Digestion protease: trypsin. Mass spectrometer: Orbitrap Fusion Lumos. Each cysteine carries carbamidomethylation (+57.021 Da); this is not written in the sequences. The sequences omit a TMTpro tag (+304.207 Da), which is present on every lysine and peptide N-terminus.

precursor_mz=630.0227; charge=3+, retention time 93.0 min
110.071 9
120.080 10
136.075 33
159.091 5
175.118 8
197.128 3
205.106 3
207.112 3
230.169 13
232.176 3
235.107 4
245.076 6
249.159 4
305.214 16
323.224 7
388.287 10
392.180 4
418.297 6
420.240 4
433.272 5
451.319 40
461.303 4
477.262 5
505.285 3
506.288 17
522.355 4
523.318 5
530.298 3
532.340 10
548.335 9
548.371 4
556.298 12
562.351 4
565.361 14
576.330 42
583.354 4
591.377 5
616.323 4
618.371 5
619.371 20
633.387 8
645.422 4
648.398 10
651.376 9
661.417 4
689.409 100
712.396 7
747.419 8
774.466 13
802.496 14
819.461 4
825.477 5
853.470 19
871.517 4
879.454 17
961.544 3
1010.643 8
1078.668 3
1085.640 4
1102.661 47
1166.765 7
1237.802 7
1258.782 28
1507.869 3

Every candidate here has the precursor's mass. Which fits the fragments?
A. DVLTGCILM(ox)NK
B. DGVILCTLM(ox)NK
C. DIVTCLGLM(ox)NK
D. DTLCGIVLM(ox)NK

B
Match counts for b and y ions: 5 for A, 9 for B, 5 for C and 5 for D.

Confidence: firm
Labelled peaks: 451.319 = y1, 565.361 = y2, 712.396 = y3, 825.477 = y4, 420.240 = b1, 477.262 = b2, 576.330 = b3, 689.409 = b4, 802.496 = b5, 648.398 = y3-CH4SO, 548.335 = a3, 661.417 = a4, 305.214 = cleaved tag